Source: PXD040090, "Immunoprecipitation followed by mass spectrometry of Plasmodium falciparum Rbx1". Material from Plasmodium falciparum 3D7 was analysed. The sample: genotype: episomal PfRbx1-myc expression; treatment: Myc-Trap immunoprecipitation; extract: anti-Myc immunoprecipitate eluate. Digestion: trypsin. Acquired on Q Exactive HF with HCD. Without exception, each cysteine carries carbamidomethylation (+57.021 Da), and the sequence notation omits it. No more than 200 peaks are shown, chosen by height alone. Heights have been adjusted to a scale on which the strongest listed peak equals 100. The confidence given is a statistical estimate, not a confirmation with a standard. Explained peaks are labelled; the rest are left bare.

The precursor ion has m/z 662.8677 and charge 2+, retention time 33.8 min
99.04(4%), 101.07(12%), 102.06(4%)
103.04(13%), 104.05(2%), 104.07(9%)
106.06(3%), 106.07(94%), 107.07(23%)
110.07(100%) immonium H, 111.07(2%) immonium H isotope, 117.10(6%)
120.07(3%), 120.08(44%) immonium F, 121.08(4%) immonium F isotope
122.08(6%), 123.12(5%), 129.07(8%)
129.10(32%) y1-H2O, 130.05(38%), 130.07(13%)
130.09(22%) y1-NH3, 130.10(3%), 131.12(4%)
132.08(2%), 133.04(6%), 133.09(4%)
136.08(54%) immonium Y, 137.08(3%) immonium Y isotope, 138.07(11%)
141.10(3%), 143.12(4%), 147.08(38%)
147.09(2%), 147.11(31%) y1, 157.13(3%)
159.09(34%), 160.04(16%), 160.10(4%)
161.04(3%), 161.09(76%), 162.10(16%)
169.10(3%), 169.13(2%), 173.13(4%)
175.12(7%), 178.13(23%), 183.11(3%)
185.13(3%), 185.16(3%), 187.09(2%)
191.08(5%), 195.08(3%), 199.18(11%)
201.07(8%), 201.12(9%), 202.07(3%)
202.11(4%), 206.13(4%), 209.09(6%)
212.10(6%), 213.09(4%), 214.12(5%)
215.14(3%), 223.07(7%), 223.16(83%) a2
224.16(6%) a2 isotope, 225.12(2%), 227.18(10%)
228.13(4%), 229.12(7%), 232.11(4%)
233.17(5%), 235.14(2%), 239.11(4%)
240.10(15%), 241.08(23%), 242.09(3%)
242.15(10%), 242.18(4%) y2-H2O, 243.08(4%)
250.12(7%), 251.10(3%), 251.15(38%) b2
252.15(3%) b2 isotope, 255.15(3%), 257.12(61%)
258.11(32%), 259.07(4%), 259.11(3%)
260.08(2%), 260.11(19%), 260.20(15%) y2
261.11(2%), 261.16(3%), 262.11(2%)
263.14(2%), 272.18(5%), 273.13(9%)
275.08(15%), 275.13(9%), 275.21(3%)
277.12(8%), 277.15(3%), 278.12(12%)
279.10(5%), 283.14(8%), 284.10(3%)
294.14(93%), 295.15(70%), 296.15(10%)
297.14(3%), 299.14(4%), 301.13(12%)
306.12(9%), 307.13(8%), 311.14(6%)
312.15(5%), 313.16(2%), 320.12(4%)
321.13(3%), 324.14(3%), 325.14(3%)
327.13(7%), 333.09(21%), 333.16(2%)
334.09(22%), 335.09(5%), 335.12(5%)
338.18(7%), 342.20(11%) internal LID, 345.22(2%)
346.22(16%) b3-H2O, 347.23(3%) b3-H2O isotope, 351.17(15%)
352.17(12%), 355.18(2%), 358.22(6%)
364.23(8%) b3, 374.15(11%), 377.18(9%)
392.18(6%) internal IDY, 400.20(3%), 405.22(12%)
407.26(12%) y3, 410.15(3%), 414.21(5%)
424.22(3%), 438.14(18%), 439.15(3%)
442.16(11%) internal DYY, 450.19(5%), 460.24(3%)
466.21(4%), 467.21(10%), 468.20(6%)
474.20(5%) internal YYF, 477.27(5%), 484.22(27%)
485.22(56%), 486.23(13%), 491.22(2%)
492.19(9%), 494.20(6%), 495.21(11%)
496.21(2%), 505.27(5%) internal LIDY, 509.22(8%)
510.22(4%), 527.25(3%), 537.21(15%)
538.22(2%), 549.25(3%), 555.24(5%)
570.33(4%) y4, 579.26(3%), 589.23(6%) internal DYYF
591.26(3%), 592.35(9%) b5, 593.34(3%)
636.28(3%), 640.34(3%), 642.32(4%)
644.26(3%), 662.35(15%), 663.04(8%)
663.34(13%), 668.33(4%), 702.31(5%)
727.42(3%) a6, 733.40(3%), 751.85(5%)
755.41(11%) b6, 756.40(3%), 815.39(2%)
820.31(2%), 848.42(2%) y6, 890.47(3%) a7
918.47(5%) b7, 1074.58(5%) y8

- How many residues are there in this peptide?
  Its length is 10 residues.

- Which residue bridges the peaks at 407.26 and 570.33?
  The observed gap, 163.07, agrees with the residue mass of tyrosine (Y), 163.06.

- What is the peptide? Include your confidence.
  HILIDYYFLK
Confidence in the match: near certain